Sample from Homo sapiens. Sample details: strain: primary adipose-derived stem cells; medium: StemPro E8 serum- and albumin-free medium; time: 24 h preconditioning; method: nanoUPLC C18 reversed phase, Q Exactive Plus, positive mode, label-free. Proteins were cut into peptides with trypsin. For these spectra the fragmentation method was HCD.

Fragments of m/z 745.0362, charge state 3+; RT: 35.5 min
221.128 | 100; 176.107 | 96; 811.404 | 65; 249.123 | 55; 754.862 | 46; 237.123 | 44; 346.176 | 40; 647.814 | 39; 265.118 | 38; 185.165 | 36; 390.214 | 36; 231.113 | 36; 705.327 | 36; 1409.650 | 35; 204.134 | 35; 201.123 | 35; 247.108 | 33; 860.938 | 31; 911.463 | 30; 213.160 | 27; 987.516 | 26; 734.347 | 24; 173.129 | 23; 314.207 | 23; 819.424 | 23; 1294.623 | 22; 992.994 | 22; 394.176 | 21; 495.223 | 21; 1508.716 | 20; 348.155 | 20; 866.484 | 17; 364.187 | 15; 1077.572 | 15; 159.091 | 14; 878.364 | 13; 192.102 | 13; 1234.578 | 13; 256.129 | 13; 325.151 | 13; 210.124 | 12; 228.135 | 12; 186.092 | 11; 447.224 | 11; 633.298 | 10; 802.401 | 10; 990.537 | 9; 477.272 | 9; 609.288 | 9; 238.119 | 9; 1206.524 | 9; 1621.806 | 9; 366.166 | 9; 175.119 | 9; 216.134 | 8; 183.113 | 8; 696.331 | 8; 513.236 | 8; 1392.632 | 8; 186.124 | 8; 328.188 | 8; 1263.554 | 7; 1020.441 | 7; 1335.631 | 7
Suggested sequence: FTYTVLVDGC(+57.02)SKKTNEWGK, 99%
Formula: C100H153N25O31S
Monoisotopic mass: 2232.0885 Da
Precursor error: -0.8 ppm
Matched intensity: 77%
Protein: Collagen alpha-2(I) chain (COL1A2, P08123)
Protein's organism: Homo sapiens
Precursor neutral mass: 2232.087 Da
Order taken from the database: F1-T2, G9-C10, N15-E16, G18-K19
Assignments:
mz,ion
204.134,y2
390.214,y3
633.298,y5
734.347,y6
990.537,y8
1077.572,y9
1294.623,y11
647.814,y11 2+
1409.650,y12
705.327,y12 2+
1508.716,y13
754.862,y13 2+
1621.806,y14
811.404,y14 2+
860.938,y15 2+
911.463,y16 2+
992.994,y17 2+
249.123,b2
513.236,b4
186.124,y2-H2O
1392.632,y12-NH3
802.401,y14-H2O 2+
231.113,b2-H2O
394.176,b3-H2O
495.223,b4-H2O
221.128,a2
173.129,internal-TV-CO
183.113,internal-TV-H2O
185.165,internal-VL-CO
201.123,internal-TV
213.160,internal-VL
216.134,internal-SK
237.123,internal-TY-CO
247.108,internal-TY-H2O
265.118,internal-TY
314.207,internal-TVL
328.188,internal-LVD
346.176,internal-YTV-H2O
348.155,internal-TYT-H2O
364.187,internal-YTV
366.166,internal-TYT
477.272,internal-YTVL
159.091,immonium W